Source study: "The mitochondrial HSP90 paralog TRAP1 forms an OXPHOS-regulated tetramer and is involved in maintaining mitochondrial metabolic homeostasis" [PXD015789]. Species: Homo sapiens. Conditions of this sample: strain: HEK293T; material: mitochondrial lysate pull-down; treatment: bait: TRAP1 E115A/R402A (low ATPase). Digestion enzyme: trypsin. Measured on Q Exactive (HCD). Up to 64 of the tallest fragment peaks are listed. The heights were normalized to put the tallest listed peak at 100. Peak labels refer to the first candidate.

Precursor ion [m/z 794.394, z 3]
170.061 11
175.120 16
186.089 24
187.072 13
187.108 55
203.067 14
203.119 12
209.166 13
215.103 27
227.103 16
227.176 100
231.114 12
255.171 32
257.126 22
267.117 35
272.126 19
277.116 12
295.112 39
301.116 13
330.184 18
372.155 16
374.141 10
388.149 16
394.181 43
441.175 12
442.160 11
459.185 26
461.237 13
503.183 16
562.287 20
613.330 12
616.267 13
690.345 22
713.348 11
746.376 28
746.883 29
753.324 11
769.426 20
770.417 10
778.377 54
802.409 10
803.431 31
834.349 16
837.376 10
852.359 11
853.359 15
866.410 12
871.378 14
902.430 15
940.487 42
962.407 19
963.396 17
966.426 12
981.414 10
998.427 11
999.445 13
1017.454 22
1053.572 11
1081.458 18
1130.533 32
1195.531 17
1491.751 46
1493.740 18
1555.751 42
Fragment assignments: y4 (461.237), y5 (562.287), y6 (690.345), y7 (803.431), y8 (940.487), y9 (1053.572), y13 (1555.751), y13 2+ (778.377), b2 (255.171), b7 (713.348), y13-CH4SO (1491.751), y13-CH4SO 2+ (746.376), a2 (227.176), int GQA (257.126), int DGQ (301.116), int DGQA (372.155), int PEM[Oxidation] (374.141), int SDGQ (388.149), int PEM[Oxidation]E (503.183), int PEM[Oxidation]EI (616.267), int PEM[Oxidation]EIH (753.324), y13-CH4SO 2+ isotope (746.883)
Candidate: [Acetyl]-LVSDGQALPEM[Oxidation]EIHLQTNAEK 35% / other 65%